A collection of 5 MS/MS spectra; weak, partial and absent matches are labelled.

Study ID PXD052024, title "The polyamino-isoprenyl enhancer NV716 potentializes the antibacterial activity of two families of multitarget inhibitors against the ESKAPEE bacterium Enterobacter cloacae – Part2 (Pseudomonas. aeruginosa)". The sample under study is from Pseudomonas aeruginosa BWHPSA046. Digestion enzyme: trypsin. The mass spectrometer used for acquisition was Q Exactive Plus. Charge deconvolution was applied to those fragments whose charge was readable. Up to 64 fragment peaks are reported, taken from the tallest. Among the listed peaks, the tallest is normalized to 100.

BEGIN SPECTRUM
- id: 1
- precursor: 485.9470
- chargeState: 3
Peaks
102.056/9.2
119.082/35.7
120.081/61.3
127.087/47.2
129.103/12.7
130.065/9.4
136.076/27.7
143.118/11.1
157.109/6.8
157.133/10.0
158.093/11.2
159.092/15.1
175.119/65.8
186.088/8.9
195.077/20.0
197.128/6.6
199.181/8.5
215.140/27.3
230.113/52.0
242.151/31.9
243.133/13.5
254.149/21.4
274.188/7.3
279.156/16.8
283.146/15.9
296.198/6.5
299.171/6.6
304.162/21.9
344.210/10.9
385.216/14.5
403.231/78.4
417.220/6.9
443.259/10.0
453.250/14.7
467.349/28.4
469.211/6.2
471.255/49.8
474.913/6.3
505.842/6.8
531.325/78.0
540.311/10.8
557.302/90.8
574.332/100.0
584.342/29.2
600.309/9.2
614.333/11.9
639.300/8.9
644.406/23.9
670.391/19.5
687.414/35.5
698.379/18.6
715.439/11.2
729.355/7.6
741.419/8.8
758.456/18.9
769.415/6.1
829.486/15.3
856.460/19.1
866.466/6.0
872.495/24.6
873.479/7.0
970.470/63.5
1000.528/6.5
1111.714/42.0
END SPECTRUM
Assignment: RDELLAALLQASR
Probability: 90%
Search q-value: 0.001
Labelled peaks: E immonium at 102.056; y1-H2O at 157.109; y1-NH3 at 158.093; y1 at 175.119; y5-NH3++ at 279.156; y6++ at 344.210; b7++ at 385.216; y5-NH3 at 557.302; y5 at 574.332; y11-NH3++ at 584.342; y6-NH3 at 670.391; y6 at 687.414; b6 at 698.379; y7-NH3 at 741.419; y7 at 758.456; b7 at 769.415; y8 at 829.486

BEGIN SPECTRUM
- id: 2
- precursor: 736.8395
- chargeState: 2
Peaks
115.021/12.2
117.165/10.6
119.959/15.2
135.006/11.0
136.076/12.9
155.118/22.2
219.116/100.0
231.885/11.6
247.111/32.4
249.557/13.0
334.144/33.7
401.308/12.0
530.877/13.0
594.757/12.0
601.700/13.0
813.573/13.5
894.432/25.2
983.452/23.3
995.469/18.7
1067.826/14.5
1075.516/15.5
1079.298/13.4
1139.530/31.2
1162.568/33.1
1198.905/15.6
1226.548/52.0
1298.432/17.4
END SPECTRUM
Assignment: M[+15.9949]VSSGTEATM[+15.9949]SAIR
Probability: 90%
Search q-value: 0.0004
Protein match: Glutamate-1-semialdehyde 2,1-aminomutase (hemL, P48247)
Labelled peaks: a2 at 219.116; b2 at 247.111; b3 at 334.144; y8 at 894.432; y9 at 995.469; y11 at 1139.530; y12-CH4SO at 1162.568; y12 at 1226.548

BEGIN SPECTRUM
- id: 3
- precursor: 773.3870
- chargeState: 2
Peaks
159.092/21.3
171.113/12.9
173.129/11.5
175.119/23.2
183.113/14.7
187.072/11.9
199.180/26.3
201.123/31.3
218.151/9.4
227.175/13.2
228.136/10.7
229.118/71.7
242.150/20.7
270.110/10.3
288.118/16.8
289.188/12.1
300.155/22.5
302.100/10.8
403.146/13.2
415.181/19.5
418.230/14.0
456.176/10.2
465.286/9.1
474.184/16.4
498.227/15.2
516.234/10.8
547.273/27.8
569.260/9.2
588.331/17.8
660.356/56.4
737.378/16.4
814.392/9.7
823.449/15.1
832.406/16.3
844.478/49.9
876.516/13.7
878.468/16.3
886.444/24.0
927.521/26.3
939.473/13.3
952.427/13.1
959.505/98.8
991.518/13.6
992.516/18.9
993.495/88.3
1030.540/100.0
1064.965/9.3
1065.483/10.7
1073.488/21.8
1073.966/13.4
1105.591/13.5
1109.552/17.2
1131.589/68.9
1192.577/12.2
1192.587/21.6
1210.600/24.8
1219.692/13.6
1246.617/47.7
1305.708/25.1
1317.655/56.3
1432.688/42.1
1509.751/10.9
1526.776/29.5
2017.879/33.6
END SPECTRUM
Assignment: IDADTADAILEEAAK
Probability: 99%
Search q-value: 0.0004
Labelled peaks: int. DA at 187.072; int. IL-CO at 199.180; a2 at 201.123; y2 at 218.151; int. IL at 227.175; b2 at 229.118; int. ADT-H2O at 270.110; int. ADT at 288.118; y3 at 289.188; b3 at 300.155; int. DAD at 302.100; int. DADT at 403.146; b4 at 415.181; y4 at 418.230; b5 at 516.234; y5 at 547.273; b6-H2O at 569.260; y6 at 660.356; y8 at 844.478; y9 at 959.505; y10 at 1030.540; y11 at 1131.589; y12 at 1246.617; y13 at 1317.655; y14 at 1432.688

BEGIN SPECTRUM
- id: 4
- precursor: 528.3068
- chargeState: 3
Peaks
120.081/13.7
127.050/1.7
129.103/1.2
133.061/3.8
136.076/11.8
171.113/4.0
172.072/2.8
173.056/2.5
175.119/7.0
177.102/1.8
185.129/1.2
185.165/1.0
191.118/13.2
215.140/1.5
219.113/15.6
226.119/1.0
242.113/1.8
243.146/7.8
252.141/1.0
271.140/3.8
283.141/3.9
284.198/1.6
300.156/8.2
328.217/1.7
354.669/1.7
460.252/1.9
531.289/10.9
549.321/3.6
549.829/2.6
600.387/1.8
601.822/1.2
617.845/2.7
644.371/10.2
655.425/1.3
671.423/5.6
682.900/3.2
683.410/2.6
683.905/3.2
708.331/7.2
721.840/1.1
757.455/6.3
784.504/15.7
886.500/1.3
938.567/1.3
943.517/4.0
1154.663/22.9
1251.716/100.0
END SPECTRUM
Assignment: LGIVSGGDLTAAVPLLS
Probability: 80%
Labelled peaks: b2 at 171.113; b3 at 284.198; b13 at 1154.663; b14 at 1251.716

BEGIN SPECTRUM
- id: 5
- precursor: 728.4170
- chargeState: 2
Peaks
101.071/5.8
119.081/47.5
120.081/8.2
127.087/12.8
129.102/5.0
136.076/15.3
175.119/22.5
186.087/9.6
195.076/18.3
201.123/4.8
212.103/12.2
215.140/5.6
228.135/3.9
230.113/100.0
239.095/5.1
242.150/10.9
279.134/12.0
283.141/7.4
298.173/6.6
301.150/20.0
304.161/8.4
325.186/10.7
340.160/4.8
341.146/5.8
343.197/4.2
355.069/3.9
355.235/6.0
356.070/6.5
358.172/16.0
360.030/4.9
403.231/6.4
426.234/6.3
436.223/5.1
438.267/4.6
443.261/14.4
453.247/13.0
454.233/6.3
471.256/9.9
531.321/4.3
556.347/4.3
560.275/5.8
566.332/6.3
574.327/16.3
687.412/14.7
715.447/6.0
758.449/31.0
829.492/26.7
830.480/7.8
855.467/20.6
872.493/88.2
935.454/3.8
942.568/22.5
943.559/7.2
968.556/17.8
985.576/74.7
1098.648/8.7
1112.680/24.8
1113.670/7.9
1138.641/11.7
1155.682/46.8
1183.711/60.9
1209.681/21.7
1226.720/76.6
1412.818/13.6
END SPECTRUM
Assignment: RDELLAALLQASR
Probability: 90%
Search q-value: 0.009
Labelled peaks: Q immonium at 101.071; y1 at 175.119; y5 at 574.327; y6 at 687.412; y7 at 758.449; y8 at 829.492; y9 at 942.568